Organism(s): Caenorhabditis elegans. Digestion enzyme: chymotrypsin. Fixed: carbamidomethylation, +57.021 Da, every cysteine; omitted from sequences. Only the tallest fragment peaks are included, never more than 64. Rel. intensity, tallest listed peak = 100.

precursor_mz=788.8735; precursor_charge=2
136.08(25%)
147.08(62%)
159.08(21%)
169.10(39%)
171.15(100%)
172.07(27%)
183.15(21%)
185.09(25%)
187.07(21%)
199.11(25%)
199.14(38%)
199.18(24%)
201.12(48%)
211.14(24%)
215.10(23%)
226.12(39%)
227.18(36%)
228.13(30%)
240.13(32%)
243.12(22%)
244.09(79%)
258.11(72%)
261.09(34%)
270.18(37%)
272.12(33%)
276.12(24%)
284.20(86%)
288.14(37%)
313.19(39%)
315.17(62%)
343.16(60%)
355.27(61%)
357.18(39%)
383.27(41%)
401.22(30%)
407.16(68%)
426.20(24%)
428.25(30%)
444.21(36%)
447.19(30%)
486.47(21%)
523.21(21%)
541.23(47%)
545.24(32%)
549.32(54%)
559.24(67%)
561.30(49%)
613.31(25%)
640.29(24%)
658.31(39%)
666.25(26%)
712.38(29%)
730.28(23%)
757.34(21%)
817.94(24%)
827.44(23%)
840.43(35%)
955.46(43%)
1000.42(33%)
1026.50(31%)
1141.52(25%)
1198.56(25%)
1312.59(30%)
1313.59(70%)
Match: VVNVHYQDADGNVF (almost certain, 99%)
Modified residues: none | Calculated monoisotopic mass: 1575.7318 Da | Mass error: +0.4 ppm | Explained intensity: 20% | Bond coverage: 10 of 13 | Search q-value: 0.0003 | Measured neutral mass: 1575.732 Da | Residues the ladder does not order: V4-H5, V13-F14
Peak assignments: b2 +VV 199.14 | b3 +N 313.19 | b5 +VH 549.32 | b6 +Y 712.38 | b7 +Q 840.43 | b8 +D 955.46 | b9 +A 1026.50 | b10 +D 1141.52 | b11 +G 1198.56 | b12 +N 1312.59 | a2 171.15 | imm. Y 136.08